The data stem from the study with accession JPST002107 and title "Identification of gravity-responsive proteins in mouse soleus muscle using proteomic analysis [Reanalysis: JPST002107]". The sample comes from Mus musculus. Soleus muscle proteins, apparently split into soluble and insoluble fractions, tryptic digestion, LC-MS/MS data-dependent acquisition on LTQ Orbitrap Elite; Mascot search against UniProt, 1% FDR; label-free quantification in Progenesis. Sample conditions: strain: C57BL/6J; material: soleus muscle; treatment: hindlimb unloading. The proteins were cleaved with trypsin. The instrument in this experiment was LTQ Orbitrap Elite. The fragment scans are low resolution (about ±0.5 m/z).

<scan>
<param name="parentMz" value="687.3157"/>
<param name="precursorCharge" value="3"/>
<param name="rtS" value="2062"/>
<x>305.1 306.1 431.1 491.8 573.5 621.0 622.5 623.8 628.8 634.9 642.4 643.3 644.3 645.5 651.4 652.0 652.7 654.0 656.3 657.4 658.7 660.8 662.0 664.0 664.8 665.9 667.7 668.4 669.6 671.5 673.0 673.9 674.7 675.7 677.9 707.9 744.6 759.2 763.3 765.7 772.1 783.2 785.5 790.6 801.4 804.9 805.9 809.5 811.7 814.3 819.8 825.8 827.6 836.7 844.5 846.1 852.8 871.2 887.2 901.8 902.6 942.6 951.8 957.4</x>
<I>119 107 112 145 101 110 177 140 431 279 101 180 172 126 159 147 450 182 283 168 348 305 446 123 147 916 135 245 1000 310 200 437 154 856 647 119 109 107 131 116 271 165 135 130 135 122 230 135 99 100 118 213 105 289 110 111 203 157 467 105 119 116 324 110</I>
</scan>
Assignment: SAETEK(+43.01)EMATMKEEFQK
Match probability: 25%
Alternative assignments: SAETEKEMATMK(+43.01)EEFQK (10%); anything else (65%)
The peaks do not settle the modification site.
Assignments, assuming the first:
772.1 → y_12++
836.7 → y_13++
887.2 → y_14++
951.8 → y_15++
658.7 → y_16+++
819.8 → b_14++
957.4 → b_16++